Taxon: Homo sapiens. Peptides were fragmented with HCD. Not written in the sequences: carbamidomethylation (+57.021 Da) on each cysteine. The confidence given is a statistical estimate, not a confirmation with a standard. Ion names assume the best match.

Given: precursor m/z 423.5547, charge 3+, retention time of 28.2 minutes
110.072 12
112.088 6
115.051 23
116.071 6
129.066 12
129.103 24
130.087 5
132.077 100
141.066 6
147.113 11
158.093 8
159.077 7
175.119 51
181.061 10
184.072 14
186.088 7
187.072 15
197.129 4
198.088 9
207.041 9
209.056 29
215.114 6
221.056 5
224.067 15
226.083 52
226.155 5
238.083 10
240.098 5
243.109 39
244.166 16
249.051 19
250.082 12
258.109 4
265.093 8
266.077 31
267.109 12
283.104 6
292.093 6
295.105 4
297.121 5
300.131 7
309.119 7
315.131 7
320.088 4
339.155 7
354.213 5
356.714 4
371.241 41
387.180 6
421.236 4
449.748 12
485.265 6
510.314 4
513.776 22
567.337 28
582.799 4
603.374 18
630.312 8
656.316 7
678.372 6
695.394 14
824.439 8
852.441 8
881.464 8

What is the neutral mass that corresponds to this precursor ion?
With 1.00728 as the proton mass, (m/z − 1.00728) × 3 = 1267.642 Da.

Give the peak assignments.
y_1 at 175.119 | y_3 at 371.241 | y_6++ at 356.714 | y_7++ at 421.236 | y_8++ at 449.748 | y_9++ at 485.265 | y_10++ at 513.776 | b_2 at 243.109 | b_3 at 300.131 | y_1-NH3 at 158.093 | y_3-NH3 at 354.213 | y_4-NH3 at 510.314 | y_5-NH3 at 567.337 | y_6-NH3 at 695.394 | y_7-NH3 at 824.439 | y_8-NH3 at 881.464 | b_2-NH3 at 226.083 | b_3-NH3 at 283.104 | a_2 at 215.114 | internal GAG at 186.088 | internal AGE-H2O at 240.098 | internal AGE at 258.109 | internal GEQ-H2O at 297.121 | internal GEQ at 315.131 | imm R-NH3 at 112.088

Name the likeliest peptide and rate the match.
NQGAGEQGRPVR 0.99

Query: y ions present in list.
y1, y3, y6, y7, y8, y9 and y10.

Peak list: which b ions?
b2 and b3.